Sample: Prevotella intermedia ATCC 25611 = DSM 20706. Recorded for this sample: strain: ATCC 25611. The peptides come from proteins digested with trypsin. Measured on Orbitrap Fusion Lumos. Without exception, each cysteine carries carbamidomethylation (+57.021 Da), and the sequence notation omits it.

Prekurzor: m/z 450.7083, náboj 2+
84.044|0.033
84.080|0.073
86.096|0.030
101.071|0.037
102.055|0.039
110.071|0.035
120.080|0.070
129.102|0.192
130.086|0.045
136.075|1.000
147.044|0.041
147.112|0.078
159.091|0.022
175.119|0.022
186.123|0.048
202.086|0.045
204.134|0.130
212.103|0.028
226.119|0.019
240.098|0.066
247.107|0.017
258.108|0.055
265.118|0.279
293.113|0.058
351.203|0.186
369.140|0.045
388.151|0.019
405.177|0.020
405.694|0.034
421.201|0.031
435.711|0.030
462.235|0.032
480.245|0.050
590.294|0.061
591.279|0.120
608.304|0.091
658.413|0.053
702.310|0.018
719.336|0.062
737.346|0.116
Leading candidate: YEQEFGK (99%)
Modified residues: none; Calculated mass: 899.4025 Da; Precursor mass error: -0.5 ppm; Bond coverage: 6 of 6
Interpreted peaks: 147.11 = y1; 204.13 = y2; 351.20 = y3; 480.25 = y4; 608.30 = y5; 737.35 = y6; 293.11 = b2; 129.10 = y1-H2O; 130.09 = y1-NH3; 186.12 = y2-H2O; 462.24 = y4-H2O; 590.29 = y5-H2O; 591.28 = y5-NH3; 719.34 = y6-H2O; 265.12 = a2; 240.10 = internal EQ-H2O; 258.11 = internal EQ; 405.18 = internal QEF; 84.04 = imm(E-H2O); 84.08 = imm(K-NH3); 101.07 = imm(Q); 102.06 = imm(E); 120.08 = imm(F); 136.08 = imm(Y)